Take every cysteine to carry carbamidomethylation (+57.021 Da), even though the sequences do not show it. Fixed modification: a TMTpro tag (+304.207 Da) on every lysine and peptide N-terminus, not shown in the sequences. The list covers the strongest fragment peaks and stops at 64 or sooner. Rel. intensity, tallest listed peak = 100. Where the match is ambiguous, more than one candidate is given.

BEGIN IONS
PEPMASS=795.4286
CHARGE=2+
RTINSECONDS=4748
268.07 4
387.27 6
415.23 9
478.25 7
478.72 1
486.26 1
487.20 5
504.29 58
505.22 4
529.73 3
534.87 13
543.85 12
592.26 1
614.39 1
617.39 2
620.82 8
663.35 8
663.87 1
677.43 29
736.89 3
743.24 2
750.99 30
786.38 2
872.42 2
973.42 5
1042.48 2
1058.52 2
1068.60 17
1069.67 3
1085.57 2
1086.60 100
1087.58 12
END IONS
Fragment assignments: b6-H2O++ 478.25 | y5-H2O 486.26 | y5 504.29 | y5 M+1 505.22 | b7-H2O++ 534.87 | b7++ 543.85 | b3 614.39 | y6 617.39 | b9++ 620.82 | b10++ 677.43 | b11++ 750.99 | b5 872.42 | b6 973.42 | b7-H2O 1068.60 | b7-H2O M+1 1069.67 | b7 1086.60 | b7 M+1 1087.58
Hits:
- TAHEETIPGLFA: confident
Calculated mass: 1588.8422 Da; Error: +0.3 ppm; Intensity explained: 86%; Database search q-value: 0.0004; Protein: Phosphoribosylformylglycinamidine synthase subunit PurL (purL, A0A291QBA2); Observed mass: 1588.843 Da; Order not shown by the fragments: T1-H3, P8-G9

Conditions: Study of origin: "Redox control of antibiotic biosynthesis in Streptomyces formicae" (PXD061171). Sample from Streptomyces formicae. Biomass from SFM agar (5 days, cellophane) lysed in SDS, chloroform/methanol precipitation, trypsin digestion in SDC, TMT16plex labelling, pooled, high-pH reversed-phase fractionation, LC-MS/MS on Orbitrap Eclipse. Experimental condition: material: whole-cell biomass; medium: SFM agar; time: 5 days growth. Enzyme used for proteolysis: trypsin. Mass spectrometer Orbitrap Eclipse, fragmentation CID. Fragment m/z values are accurate only to about 0.5.